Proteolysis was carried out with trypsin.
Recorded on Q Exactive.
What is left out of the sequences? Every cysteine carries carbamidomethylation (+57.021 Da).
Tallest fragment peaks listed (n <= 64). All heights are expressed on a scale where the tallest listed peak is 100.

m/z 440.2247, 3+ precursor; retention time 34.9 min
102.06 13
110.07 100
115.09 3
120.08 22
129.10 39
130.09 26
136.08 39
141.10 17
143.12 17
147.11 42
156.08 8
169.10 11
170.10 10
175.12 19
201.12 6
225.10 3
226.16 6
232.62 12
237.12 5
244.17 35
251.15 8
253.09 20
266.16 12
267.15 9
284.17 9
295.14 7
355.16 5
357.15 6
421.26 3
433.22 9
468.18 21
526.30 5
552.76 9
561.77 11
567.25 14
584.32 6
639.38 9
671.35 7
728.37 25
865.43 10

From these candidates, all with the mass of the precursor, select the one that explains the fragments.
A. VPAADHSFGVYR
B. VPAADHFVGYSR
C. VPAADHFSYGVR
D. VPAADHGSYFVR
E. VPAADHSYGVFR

Option D. Counting the matched b and y ions gives 5 for A, 5 for B, 5 for C, 8 for D and 6 for E.

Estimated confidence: 99%
Annotated peaks:
175.12: y1 +R
421.26: y3 +FV
584.32: y4 +Y
671.35: y5 +S
728.37: y6 +G
865.43: y7 +H
433.22: y7^2
561.77: y10^2 +AAD
552.76: y10-H2O^2
141.10: internal PA-CO
169.10: internal PA
355.16: internal PAAD
110.07: immonium H
120.08: immonium F
136.08: immonium Y
Probable second peptide in the scan: HDSQVLIELHK [z=3] - y1 147.11, b2 253.09, y2 284.17, b4 468.18, y4 526.30, b5 567.25, y5 639.38